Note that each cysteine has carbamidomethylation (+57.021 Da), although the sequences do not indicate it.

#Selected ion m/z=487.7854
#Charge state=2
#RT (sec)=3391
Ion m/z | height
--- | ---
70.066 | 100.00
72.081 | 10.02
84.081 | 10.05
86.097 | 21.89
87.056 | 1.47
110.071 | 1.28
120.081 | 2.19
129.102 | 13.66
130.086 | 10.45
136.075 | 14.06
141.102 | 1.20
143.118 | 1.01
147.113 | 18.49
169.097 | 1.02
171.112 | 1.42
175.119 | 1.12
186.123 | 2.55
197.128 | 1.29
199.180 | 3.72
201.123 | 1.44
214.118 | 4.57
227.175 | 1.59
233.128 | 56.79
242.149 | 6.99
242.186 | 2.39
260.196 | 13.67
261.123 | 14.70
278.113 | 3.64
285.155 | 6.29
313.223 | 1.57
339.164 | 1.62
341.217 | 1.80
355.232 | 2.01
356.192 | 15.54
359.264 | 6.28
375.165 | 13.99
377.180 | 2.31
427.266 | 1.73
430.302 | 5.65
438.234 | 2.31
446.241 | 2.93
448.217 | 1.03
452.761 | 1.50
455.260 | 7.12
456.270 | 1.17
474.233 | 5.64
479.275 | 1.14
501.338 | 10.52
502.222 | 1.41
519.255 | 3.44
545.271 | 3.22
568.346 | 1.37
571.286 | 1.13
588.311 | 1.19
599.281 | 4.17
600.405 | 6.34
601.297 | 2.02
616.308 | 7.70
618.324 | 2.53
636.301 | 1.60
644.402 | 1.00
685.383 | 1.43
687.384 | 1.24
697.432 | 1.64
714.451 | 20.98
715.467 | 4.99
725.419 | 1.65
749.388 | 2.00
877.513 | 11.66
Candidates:
#1 PYNVAAVLK (confident, 99%)
Chemical formula: C46H75N11O12
Monoisotopic mass: 973.5597 Da
Error: -3.5 ppm
Backbone bonds with an ion: 8 of 8
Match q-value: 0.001
Species: Segatella baroniae
Measured neutral mass: 973.556 Da
Peptide ends: one end was not made by the enzyme
Fragment matches: {"147.113": "y1", "260.196": "y2", "359.264": "y3", "430.302": "y4", "501.338": "y5", "600.405": "y6", "714.451": "y7", "877.513": "y8", "261.123": "b2", "375.165": "b3", "474.233": "b4", "545.271": "b5", "616.308": "b6", "129.102": "y1-H2O", "130.086": "y1-NH3", "242.186": "y2-H2O", "599.281": "b6-NH3", "233.128": "a2", "446.241": "a4", "588.311": "a6", "479.275": "prec-NH3(2+)", "143.118": "int VA-CO", "171.112": "int VA", "186.123": "int NV-CO", "214.118": "int NV", "242.149": "int VAA", "278.113": "int YN", "285.155": "int NVA", "341.217": "int VAAV", "355.232": "int AAVL", "356.192": "int NVAA", "377.180": "int YNV", "448.217": "int YNVA", "70.066": "imm(P)", "72.081": "imm(V)", "84.081": "imm(K-NH3)", "86.097": "imm(L/I)", "87.056": "imm(N)", "136.075": "imm(Y)"}

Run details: The sample is from Segatella baroniae B14. Sample details: strain: B14; material: cells; medium: M2-B. Proteolysis was carried out with trypsin. The mass spectrometer used was Q Exactive HF, with HCD as the fragmentation method.